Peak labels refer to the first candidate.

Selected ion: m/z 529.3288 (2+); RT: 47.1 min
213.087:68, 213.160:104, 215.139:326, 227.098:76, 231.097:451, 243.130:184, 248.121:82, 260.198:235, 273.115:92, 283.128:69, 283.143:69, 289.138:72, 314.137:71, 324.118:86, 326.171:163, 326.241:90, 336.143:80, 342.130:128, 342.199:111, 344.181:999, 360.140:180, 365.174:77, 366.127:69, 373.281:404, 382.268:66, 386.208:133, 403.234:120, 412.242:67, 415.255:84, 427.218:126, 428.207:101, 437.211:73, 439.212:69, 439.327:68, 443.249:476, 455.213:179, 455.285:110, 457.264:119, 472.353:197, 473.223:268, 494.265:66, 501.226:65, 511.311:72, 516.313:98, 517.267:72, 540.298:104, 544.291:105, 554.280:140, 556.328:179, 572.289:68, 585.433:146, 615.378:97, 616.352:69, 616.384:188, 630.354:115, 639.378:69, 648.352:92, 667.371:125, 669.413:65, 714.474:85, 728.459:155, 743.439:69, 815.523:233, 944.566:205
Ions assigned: 260.198 -> y2 +LK, 373.281 -> y3 +L, 472.353 -> y4 +V, 585.433 -> y5 +L, 714.474 -> y6 +E, 815.523 -> y7 +T, 944.566 -> y8 +E, 243.130 -> b2 +IE, 344.181 -> b3 +T, 473.223 -> b4 +E, 326.171 -> b3-H2O, 455.213 -> b4-H2O, 667.371 -> b6-H2O, 215.139 -> a2, 213.087 -> internal ET-H2O, 213.160 -> internal LV, 231.097 -> internal ET, 326.241 -> internal LVL, 342.130 -> internal ETE-H2O, 342.199 -> internal ELV, 360.140 -> internal ETE, 439.327 -> internal LVLL, 443.249 -> internal TELV, 455.285 -> internal ELVL
Assignment: IETELVLLK
Certainty: very high, 99%
Close rivals: none
PTMs: none
Formula: C49H88N10O15
Calculated mass: 1056.6431 Da
Matched intensity: 60%
Cleavages seen: 7 of 8
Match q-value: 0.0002
Precursor neutral mass: 1056.643 Da
Order not fixed by the main ion series: L8-K9

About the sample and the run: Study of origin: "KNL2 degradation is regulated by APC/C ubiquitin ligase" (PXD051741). The sample material stems from Arabidopsis thaliana. The proteins had been digested by trypsin. Source instrument: maXis.